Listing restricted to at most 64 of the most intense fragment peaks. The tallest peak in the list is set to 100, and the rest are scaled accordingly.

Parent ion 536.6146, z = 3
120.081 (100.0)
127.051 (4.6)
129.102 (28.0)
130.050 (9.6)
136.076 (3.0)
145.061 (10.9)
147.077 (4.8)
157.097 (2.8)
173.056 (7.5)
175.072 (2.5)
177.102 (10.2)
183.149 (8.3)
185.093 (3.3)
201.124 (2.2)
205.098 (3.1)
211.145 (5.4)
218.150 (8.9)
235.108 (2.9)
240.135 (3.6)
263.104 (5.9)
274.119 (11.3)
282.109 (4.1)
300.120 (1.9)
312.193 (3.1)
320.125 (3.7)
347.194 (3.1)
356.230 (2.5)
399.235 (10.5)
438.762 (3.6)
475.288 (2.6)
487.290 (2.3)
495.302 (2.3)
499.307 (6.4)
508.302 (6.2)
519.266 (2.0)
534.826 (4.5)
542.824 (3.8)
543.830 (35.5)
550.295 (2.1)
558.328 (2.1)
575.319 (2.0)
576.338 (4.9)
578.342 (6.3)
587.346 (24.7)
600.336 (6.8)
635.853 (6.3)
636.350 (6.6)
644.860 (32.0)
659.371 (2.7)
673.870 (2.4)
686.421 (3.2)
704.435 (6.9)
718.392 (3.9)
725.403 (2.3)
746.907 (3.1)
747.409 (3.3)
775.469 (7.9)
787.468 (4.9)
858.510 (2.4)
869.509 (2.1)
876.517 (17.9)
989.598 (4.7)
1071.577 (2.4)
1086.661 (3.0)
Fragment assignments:
  120.081 imm(F)
  145.061 a2
  157.097 int(SP-28)
  173.056 b2
  177.102 int(GF-28)
  183.149 int(PL-28)
  185.093 int(SP)
  201.124 y2-17
  205.098 int(GF)
  211.145 int(PL)
  218.150 y2
  235.108 int(FD-28)
  263.104 int(FD)
  282.109 int(DSP-18)
  300.120 int(DSP)
  312.193 int(PLT)
  320.125 b3
  347.194 y3
  438.762 y8^2
  475.288 y4
  487.290 int(KTKE)
  495.302 y9^2
  534.826 y10-18^2
  543.830 y10^2
  558.328 y5-18
  576.338 y5
  578.342 y11-18^2
  587.346 y11^2
  635.853 y12-18^2
  636.350 y12-17^2
  644.860 y12^2
  686.421 y6-18
  704.435 y6
  718.392 y13^2
  746.907 y14^2
  747.409 y14^2 M+1
  775.469 y7
  858.510 y8-18
  876.517 y8
  989.598 y9
  1086.661 y10
Ranking: {"DGFDSPLTAKTKEKA": "99%"}
Calculated monoisotopic mass: 1606.8203 Da
Precursor mass error: +1.1 ppm
Backbone bonds with an ion: 13 of 14
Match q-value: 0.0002
Species: Trichoplusia ni
Precursor neutral mass: 1606.822 Da
Order taken from the database: K14-A15

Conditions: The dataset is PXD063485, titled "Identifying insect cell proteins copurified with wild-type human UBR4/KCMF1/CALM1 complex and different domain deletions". Sampled organism(s): Trichoplusia ni. Conditions of this sample: strain: High Five cells; material: purified recombinant human UBR4/KCMF1/CALM1 complex with copurified insect proteins; extract: HisTrap affinity and size-exclusion purification. The peptides come from proteins digested with Asp-N. Acquired on Orbitrap Exploris 480 with HCD.